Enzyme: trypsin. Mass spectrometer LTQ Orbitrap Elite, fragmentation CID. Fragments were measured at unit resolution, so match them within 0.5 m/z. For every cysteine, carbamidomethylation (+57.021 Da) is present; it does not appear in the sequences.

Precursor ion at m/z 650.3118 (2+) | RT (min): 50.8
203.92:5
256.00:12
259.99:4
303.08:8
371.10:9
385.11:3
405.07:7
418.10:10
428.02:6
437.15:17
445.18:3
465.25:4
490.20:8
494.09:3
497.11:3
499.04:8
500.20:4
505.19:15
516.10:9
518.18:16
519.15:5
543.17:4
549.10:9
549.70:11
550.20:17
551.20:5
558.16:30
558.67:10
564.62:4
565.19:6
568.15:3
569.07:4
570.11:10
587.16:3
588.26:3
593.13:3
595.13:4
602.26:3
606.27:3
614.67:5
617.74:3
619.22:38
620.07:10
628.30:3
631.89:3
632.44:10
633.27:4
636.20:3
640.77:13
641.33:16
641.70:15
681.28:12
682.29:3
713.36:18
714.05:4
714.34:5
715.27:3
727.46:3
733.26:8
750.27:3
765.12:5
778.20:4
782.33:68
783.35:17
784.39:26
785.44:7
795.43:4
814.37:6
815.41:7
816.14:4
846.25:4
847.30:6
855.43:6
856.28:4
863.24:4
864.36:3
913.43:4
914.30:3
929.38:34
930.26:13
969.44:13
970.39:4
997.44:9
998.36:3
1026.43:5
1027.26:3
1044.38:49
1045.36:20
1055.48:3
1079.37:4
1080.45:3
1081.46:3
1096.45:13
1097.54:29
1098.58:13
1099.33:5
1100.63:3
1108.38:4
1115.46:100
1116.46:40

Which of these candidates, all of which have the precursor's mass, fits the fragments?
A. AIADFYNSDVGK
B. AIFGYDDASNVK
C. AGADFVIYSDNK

AIADFYNSDVGK, choice A.

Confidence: high
Annotation:
* 303.08 = y(3)
* 418.10 = y(4)
* 505.19 = y(5)
* 619.22 = y(6)
* 782.33 = y(7)
* 929.38 = y(8)
* 1044.38 = y(9)
* 1115.46 = y(10)
* 558.16 = y(10)++
* 256.00 = b(3)
* 371.10 = b(4)
* 518.18 = b(5)
* 681.28 = b(6)
* 795.43 = b(7)
* 997.44 = b(9)
* 1096.45 = b(10)
* 602.26 = y(6)-NH3
* 1026.43 = y(9)-H2O
* 778.20 = b(7)-NH3
* 1079.37 = b(10)-NH3
* 490.20 = a(5)
* 641.33 = prec-H2O++
* 519.15 = b(5) isotope
* 620.07 = y(6) isotope
* 682.29 = b(6) isotope
* 783.35 = y(7) isotope
* 930.26 = y(8) isotope
* 998.36 = b(9) isotope
* 1027.26 = y(9)-H2O isotope
* 1045.36 = y(9) isotope
* 1080.45 = b(10)-NH3 isotope
* 1116.46 = y(10) isotope